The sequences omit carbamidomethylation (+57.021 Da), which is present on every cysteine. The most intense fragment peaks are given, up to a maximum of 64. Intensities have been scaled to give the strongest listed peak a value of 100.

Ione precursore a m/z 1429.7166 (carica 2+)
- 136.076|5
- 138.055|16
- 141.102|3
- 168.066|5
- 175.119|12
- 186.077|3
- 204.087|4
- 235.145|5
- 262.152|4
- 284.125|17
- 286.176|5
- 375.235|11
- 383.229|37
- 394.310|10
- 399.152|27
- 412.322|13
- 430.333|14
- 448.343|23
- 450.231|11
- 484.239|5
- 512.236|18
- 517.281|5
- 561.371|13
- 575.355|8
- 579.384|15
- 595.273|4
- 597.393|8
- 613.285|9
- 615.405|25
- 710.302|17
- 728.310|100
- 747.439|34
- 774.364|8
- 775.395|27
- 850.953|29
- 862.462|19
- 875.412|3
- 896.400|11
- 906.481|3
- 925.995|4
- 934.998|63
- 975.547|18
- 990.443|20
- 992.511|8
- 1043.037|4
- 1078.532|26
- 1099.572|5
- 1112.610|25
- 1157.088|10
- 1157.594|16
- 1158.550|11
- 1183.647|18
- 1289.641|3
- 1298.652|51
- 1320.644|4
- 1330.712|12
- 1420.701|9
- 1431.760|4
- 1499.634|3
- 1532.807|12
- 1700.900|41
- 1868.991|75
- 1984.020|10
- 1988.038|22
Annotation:
m/z 175.12: y1
m/z 262.15: y2
m/z 375.24: y3
m/z 575.36: y5
m/z 747.44: y7
m/z 862.46: y8
m/z 975.55: y9
m/z 1112.61: y10
m/z 1183.65: y11
m/z 1330.71: y12
m/z 1431.76: y13
m/z 1532.81: y14
m/z 1700.90: y16
m/z 850.95: y16++
m/z 1868.99: y18
m/z 935.00: y18++
m/z 1984.02: y19
m/z 992.51: y19++
m/z 1043.04: y20++
m/z 1099.57: y21++
m/z 1157.09: y22++
m/z 1298.65: y25++
m/z 774.36: b7
m/z 875.41: b8
m/z 990.44: b9
m/z 926.00: y18-H2O++
m/z 1289.64: y25-H2O++
m/z 235.15: a2
m/z 1420.70: precursor-H2O++
m/z 284.13: PAD internal
m/z 399.15: PADD internal
m/z 512.24: PADDL internal
m/z 613.29: PADDLT internal
m/z 136.08: imm Y
m/z 1157.59: y22++ iso1
Peptide candidates:
  YVPADDLTDPAPATTFAHLDATTVLSR (secure, 99%)
Modified residues: none
Precursor error: +1.8 ppm
Intensity explained: 58%
Protein match: ATP synthase F(1) complex subunit beta, mitochondrial (ATP5F1B, P06576)
Location: 361-387
Protein's organism: Homo sapiens
Neutral mass: 2857.419 Da
Residues whose order the peaks leave open: Y1-V2, P3-D5, P10-A11, P12-A13, A21-T22, T23-V24

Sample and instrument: Organism(s): Homo sapiens. Experimental condition: material: kidney tissue; method: LC-MS/MS, Q Exactive HF. Tandem mass spectra were obtained by HCD.